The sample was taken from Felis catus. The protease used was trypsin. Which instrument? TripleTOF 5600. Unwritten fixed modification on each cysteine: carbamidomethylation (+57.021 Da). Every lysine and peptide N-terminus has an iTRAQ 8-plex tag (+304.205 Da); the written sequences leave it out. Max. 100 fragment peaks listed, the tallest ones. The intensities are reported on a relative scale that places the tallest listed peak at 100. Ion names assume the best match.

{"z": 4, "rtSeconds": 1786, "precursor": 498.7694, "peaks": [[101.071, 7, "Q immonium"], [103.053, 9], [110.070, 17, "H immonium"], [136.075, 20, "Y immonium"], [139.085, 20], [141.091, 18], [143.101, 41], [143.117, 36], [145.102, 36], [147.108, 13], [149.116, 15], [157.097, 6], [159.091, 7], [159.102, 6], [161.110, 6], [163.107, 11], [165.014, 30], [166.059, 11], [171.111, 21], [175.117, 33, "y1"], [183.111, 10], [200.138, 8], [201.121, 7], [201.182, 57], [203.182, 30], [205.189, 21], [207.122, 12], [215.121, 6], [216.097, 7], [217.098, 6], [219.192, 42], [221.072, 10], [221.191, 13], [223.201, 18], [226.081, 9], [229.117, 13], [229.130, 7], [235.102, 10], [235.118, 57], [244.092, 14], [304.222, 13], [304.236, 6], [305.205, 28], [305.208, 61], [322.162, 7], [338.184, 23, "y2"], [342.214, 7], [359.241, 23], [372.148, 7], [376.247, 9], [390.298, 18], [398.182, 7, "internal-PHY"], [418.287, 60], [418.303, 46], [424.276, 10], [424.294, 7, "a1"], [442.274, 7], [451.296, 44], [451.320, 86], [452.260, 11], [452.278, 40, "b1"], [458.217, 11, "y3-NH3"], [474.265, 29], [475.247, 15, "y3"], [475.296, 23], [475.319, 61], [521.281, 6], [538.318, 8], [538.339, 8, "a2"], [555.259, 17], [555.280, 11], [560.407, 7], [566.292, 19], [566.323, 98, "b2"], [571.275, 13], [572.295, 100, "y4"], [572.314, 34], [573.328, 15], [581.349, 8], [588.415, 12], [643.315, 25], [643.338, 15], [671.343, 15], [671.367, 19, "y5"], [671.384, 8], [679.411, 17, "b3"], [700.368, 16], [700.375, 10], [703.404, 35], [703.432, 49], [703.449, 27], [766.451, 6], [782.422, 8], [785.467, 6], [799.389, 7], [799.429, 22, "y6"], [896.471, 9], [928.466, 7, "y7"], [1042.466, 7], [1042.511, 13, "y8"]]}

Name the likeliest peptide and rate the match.
1) FNLTGLNEQVPHYR, 0.99

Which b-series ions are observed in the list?
b1, b2 and b3.

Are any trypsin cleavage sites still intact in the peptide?
No missed cleavages.